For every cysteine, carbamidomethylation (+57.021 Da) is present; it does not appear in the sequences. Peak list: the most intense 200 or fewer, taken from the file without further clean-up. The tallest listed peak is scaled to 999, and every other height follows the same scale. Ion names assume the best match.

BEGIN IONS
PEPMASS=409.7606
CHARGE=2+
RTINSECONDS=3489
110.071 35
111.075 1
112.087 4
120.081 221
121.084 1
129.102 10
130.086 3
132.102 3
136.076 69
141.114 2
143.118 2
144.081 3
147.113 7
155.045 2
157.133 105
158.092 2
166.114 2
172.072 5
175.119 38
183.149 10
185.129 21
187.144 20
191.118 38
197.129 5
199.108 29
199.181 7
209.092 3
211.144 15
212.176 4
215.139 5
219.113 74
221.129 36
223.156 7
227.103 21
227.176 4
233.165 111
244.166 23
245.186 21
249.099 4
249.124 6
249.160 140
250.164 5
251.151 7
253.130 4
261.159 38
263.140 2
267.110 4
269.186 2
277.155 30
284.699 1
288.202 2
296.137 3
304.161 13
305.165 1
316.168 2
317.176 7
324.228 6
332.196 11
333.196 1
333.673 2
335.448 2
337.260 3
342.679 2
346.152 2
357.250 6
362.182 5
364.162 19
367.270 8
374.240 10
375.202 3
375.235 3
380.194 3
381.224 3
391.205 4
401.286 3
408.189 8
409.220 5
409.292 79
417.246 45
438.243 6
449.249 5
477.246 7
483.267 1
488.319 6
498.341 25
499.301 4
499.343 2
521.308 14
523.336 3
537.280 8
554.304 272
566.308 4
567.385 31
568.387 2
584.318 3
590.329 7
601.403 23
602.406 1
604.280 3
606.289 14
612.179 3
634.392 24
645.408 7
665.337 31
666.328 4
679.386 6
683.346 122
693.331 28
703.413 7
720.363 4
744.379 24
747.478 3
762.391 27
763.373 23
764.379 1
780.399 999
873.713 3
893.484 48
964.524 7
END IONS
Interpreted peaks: 147.11 [y1], 261.16 [y2], 374.24 [y3], 521.31 [y4], 634.39 [y5], 747.48 [y6], 185.13 [b2], 129.10 [y1-H2O], 130.09 [y1-NH3], 157.13 [a2], 120.08 [Imm-F], 121.08 [Imm-F iso1]
Peptide candidates:
1) ALIFINK, highly likely
Precursor error: +0.6 ppm
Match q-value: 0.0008
Observed mass: 817.507 Da
Order not fixed by the main ion series: none

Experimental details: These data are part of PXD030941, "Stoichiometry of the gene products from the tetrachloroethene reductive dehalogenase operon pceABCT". The peptides result from digestion with trypsin. MS used: Orbitrap Exploris 480.